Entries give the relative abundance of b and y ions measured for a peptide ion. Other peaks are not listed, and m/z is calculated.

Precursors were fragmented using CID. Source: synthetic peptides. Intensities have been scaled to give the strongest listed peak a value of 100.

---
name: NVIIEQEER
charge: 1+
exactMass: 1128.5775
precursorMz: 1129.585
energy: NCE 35
mz_array: [327.203, 433.204, 440.287, 561.263, 569.329, 690.305, 697.388, 803.389, 826.430, 916.473, 955.473, 1015.542]
intensity_array: [8, 7, 9, 100, 9, 15, 5, 9, 20, 15, 12, 7]
ann: ["b3", "y3", "b4", "y4", "b5", "y5", "b6", "y6", "b7", "y7", "b8", "y8"]

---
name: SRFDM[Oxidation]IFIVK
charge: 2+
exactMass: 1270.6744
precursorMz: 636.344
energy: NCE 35
mz_array: [246.181, 359.265, 383.730, 457.215, 506.334, 513.758, 619.418, 766.453, 913.424, 1026.508, 1028.548, 1125.576]
intensity_array: [33, 8, 8, 33, 75, 25, 17, 58, 67, 100, 8, 67]
ann: ["y2", "y3", "y6^2+", "b7^2+", "y4", "b8^2+", "y5", "y6", "b7", "b8", "y8", "b9"]

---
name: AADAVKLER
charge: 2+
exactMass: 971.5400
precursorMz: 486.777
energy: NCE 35
mz_array: [143.081, 175.119, 258.108, 273.174, 304.162, 322.708, 329.146, 358.227, 415.740, 417.246, 428.214, 451.259, 545.341, 556.309, 644.409, 669.393, 715.446, 798.436, 830.473]
intensity_array: [4, 28, 31, 5, 13, 5, 40, 48, 94, 50, 19, 47, 100, 2, 50, 6, 19, 11, 25]
ann: ["b2", "y1", "b3", "y4^2+", "y2", "y5^2+", "b4", "y6^2+", "y7^2+", "y3", "b5", "y8^2+", "y4", "b6", "y5", "b7", "y6", "b8", "y7"]

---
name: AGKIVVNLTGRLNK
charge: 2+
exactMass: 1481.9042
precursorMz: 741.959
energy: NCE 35
mz_array: [257.161, 261.156, 341.716, 370.245, 374.240, 398.258, 448.782, 458.272, 469.313, 507.806, 530.341, 555.343, 557.341, 568.382, 587.362, 611.885, 613.883, 668.907, 677.930, 682.425, 688.410, 706.441, 795.509, 801.494, 896.556, 915.537, 953.578, 1014.605, 1109.679, 1113.674, 1222.763, 1226.758, 1336.806, 1354.853]
intensity_array: [15, 7, 11, 44, 7, 4, 4, 11, 48, 4, 11, 26, 7, 48, 56, 33, 48, 67, 96, 22, 89, 22, 22, 37, 19, 100, 7, 100, 22, 70, 37, 26, 33, 15]
ann: ["b3", "y2", "b7^2+", "b4", "y3", "b8^2+", "b9^2+", "y8^2+", "b5", "y9^2+", "y4", "b11^2+", "y10^2+", "b6", "y5", "b12^2+", "y11^2+", "b13^2+", "y12^2+", "b7", "y6", "y13^2+", "b8", "y7", "b9", "y8", "b10", "y9", "b11", "y10", "b12", "y11", "b13", "y12"]

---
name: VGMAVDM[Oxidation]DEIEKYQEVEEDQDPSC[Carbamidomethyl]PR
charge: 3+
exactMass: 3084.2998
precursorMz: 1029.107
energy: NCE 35
mz_array: [359.175, 432.202, 458.243, 519.234, 552.225, 573.270, 616.287, 616.746, 666.280, 667.802, 720.305, 730.802, 731.314, 749.334, 794.831, 813.363, 835.332, 859.373, 876.362, 877.884, 927.418, 940.410, 964.375, 974.400, 991.940, 1004.931, 1056.461, 1061.473, 1077.459, 1103.442, 1113.974, 1125.995, 1178.004, 1183.508, 1206.502, 1232.485, 1235.517, 1257.026, 1284.044, 1314.539, 1327.560, 1331.553, 1334.597, 1364.073, 1399.592, 1407.575, 1456.101, 1460.596, 1497.660, 1588.654, 1625.719, 1751.718, 1754.761, 1853.830, 1982.872]
intensity_array: [4, 7, 3, 3, 2, 3, 100, 41, 2, 3, 7, 2, 32, 4, 4, 11, 6, 25, 5, 15, 26, 10, 6, 40, 17, 15, 17, 7, 11, 38, 19, 5, 11, 10, 13, 38, 91, 6, 2, 23, 9, 15, 6, 9, 14, 32, 2, 9, 6, 3, 8, 2, 6, 10, 1]
ann: ["b4", "y3", "b5", "y4", "y9^2+", "b6", "y5", "y10^2+", "y11^2+", "b12^2+", "b7", "y12^2+", "y6", "b13^2+", "y13^2+", "b14^2+", "b8", "y7", "y14^2+", "b15^2+", "b16^2+", "y15^2+", "b9", "y8", "b17^2+", "y16^2+", "b18^2+", "y17^2+", "b10", "y9", "b19^2+", "y18^2+", "b20^2+", "y19^2+", "b11", "y10", "b21^2+", "y20^2+", "b22^2+", "y21^2+", "b23^2+", "y11", "b12", "y22^2+", "y23^2+", "b24^2+", "b25^2+", "y12", "b13", "y13", "b14", "y14", "b15", "b16", "b17"]

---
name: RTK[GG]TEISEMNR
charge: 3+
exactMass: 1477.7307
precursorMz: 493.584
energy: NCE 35
mz_array: [175.119, 250.651, 258.156, 275.126, 289.162, 301.174, 318.642, 365.696, 375.184, 420.202, 422.238, 439.705, 465.754, 500.294, 530.275, 549.245, 595.795, 601.342, 611.298, 636.277, 652.817, 661.822, 730.384, 749.361, 843.468, 878.404]
intensity_array: [1, 6, 3, 2, 7, 3, 10, 18, 15, 37, 54, 1, 24, 6, 15, 34, 4, 7, 2, 100, 2, 2, 22, 18, 9, 2]
ann: ["y1", "b3^2+", "b2", "y4^2+", "y2", "b4^2+", "y5^2+", "b5^2+", "y6^2+", "y3", "b6^2+", "y7^2+", "b7^2+", "b3", "b8^2+", "y4", "b9^2+", "b4", "y9^2+", "y5", "b10^2+", "y10^2+", "b5", "y6", "b6", "y7"]